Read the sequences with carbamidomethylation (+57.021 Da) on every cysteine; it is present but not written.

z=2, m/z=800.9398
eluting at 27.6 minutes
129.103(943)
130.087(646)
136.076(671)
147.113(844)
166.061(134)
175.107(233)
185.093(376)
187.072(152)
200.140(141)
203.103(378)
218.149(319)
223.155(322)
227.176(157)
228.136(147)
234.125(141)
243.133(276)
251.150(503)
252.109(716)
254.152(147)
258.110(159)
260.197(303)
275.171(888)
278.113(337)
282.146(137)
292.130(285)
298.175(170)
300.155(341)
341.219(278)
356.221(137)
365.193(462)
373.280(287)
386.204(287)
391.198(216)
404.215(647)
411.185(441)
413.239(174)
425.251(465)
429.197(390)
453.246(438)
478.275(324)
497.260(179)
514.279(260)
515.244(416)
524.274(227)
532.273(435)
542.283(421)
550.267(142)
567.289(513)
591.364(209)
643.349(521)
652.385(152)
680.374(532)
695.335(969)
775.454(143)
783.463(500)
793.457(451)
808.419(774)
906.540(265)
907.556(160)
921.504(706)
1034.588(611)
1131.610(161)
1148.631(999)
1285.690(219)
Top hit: TTLHNLLLYQEGAK
ID confidence: 99%
Mods: none; Calculated mass: 1599.8621 Da; Protein: Junction plakoglobin (JUP, P14923); Protein's organism: Homo sapiens; Measured neutral mass: 1599.865 Da; Residues whose order the peaks leave open: none
Interpreted peaks:
129.103(943) y1-H2O
130.087(646) y1-NH3
136.076(671) immonium Y
147.113(844) y1
166.061(134) unknown
175.107(233) a2
185.093(376) b2-H2O
187.072(152) internal-EG
200.140(141) y2-H2O
203.103(378) b2
218.149(319) y2
223.155(322) internal-LH-CO
227.176(157) internal-LL
228.136(147) internal-NL
234.125(141) unknown
243.133(276) unknown
251.150(503) internal-LH
252.109(716) internal-HN
254.152(147) unknown
258.110(159) internal-QE
260.197(303) unknown
275.171(888) y3
278.113(337) unknown
282.146(137) unknown
292.130(285) internal-YQ
298.175(170) b3-H2O
300.155(341) unknown
341.219(278) internal-NLL
356.221(137) unknown
365.193(462) internal-LHN
373.280(287) unknown
386.204(287) y4-H2O
391.198(216) unknown
404.215(647) y4
411.185(441) unknown
413.239(174) unknown
425.251(465) a4
429.197(390) unknown
453.246(438) b4
478.275(324) internal-LHNL
497.260(179) unknown
514.279(260) unknown
515.244(416) y5-NH3
524.274(227) unknown
532.273(435) y5
542.283(421) unknown
550.267(142) b5-NH3
567.289(513) b5
591.364(209) unknown
643.349(521) y11++
652.385(152) unknown
680.374(532) b6
695.335(969) y6
775.454(143) b7-H2O
783.463(500) unknown
793.457(451) b7
808.419(774) y7
906.540(265) b8
907.556(160) unknown
921.504(706) y8
1034.588(611) y9
1131.610(161) y10-NH3
1148.631(999) y10
1285.690(219) y11

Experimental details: This sample is of Homo sapiens origin. Sample details: material: lung tissue; clinical group: lung squamous cell carcinoma tumor; method: label-free LC-MS/MS, Q Exactive, basic reversed-phase fractionation; fraction: bRPLC fraction 06. Fragmentation: HCD.